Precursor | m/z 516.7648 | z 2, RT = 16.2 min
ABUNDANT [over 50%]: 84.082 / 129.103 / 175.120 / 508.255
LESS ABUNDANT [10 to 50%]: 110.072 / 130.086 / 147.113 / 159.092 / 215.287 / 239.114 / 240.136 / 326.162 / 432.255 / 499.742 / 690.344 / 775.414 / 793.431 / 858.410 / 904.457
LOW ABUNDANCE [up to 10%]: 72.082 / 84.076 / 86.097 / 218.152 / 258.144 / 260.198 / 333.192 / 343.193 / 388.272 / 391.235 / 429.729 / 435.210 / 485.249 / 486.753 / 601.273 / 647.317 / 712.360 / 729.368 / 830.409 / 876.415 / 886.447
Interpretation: WREEKER (confidence 90%)
Monoisotopic mass: 1031.5148 Da
Error: +0.2 ppm
Intensity explained: 46%
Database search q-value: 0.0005
Fragment matches: immonium K-NH3 = 84.082; immonium W = 159.092; y1 = 175.120; b2-NH3 = 326.162; b2 = 343.193; y3 = 432.255; parent-NH3^2+ = 508.255; b4 = 601.273; y5 = 690.344; b5 = 729.368; b6 = 858.410

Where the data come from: The specimen is from Mus musculus. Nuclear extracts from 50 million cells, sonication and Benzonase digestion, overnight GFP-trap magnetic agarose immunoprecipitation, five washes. Sample conditions: material: nuclear extract; extract: GFP-trap immunoprecipitate. Protease: trypsin. Note that the data were acquired on Q Exactive HF-X with HCD fragmentation.